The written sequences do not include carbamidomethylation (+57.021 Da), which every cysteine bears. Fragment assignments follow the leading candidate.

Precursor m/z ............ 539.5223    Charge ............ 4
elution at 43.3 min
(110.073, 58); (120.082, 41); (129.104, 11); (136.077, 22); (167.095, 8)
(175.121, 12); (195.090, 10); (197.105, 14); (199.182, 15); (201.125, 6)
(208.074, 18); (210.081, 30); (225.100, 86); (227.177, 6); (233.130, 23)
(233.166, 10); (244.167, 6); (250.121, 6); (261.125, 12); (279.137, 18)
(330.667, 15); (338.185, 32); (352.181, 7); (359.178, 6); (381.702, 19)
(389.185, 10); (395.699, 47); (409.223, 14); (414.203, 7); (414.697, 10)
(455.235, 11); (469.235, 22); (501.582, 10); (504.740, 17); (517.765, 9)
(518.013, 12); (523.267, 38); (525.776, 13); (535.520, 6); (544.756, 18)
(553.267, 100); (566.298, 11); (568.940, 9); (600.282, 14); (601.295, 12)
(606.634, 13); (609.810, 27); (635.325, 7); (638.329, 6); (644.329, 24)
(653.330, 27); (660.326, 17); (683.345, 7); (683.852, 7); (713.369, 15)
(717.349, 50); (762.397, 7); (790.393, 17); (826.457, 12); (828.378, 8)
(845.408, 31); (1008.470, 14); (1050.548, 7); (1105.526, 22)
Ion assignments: 175.121 y1; 409.223 y3; 523.267 y4; 660.326 y5; 330.667 y5++; 717.349 y6; 359.178 y6++; 845.408 y7; 1008.470 y8; 504.740 y8++; 1105.526 y9; 553.267 y9++; 609.810 y10++; 683.345 y11++; 501.582 y12+++; 568.940 y14+++; 606.634 y15+++; 644.329 y16+++; 517.765 y17++++; 225.100 b2; 338.185 b3; 653.330 b6; 790.393 b7; 395.699 b7++; 469.235 b8++; 1050.548 b9; 525.776 b9++; 828.378 y7-NH3; 414.203 y7-H2O++; 414.697 y7-NH3++; 544.756 y9-NH3++; 601.295 y10-NH3++; 635.325 b6-H2O; 197.105 a2; 762.397 a7; 167.095 internal GH-CO; 195.090 internal GH; 199.182 internal LL-CO; 201.125 internal LS; 227.177 internal LL; 233.130 internal PY-CO; 261.125 internal PY; 389.185 internal PYQ; 110.073 immonium H; 120.082 immonium F; 136.077 immonium Y; 518.013 y17++++ iso1; 683.852 y11++ iso1
Ranking:
1) SHLLSDHFLPYQGHNSFR (prob. 0.99)
Modified residues: none
Monoisotopic mass: 2154.0395 Da
Explained intensity: 83%
Bonds covered: 15 of 17
From protein: tRNA (guanine(10)-N(2))-methyltransferase TRMT11 (TRMT11, Q7Z4G4)

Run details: This one is from Homo sapiens. For these spectra the fragmentation method was HCD.